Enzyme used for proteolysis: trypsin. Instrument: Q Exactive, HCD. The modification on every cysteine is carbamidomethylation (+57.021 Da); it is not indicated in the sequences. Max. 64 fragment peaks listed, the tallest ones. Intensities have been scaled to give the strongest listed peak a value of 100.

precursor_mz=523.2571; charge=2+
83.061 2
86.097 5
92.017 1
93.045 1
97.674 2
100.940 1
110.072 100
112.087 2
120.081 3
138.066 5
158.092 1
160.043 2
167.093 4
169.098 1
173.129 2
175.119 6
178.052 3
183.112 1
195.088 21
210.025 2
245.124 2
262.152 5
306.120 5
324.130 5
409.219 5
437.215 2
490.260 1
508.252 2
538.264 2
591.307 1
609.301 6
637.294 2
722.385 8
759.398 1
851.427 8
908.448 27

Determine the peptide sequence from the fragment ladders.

From precursor m/z 523.2571 and charge 2+, the neutral mass comes to 1044.500 Da.

y ions read from the C-terminal end; the starting point is water plus a proton (19.018):
y1 175.119: +156.101 = R
y2 262.152: +87.033 = S
y3 409.219: +147.067 = F
y4 538.264: +129.045 = E
y5 609.301: +71.037 = A
y6 722.385: +113.084 = L/I
y7 851.427: +129.042 = E
y8 908.448: +57.021 = G
Remainder from the last y ion to MH+: 137.06 = H

With a proton (1.007) as the starting point, the b ladder from the N-terminus reads:
b2 195.088: +194.081 = tentatively G + H, order unknown
b3 324.130: +129.042 = E
b4 437.215: +113.085 = L/I
b5 508.252: +71.037 = A
b6 637.294: +129.042 = E
MH+ - H2O - last b ion: 390.20 = a gap (residues unknown)

Sequence matched: HGELAEFSR (theoretical mass 1044.499 Da). Telling L from I takes more than these masses.

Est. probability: 99%
Assigned peaks: 110.072 = imm(H), 908.448 = y8+, 195.088 = b2+, 851.427 = y7+, 722.385 = y6+, 609.301 = y5+, 175.119 = y1+, 324.130 = b3+, 86.097 = imm(L/I), 306.120 = b3-H2O+, 409.219 = y3+, 262.152 = y2+, 167.093 = a2+, 120.081 = imm(F), 538.264 = y4+, 637.294 = b6+, 437.215 = b4+, 245.124 = y2-NH3+, 508.252 = b5+, 112.087 = imm(R-NH3), 158.092 = y1-NH3+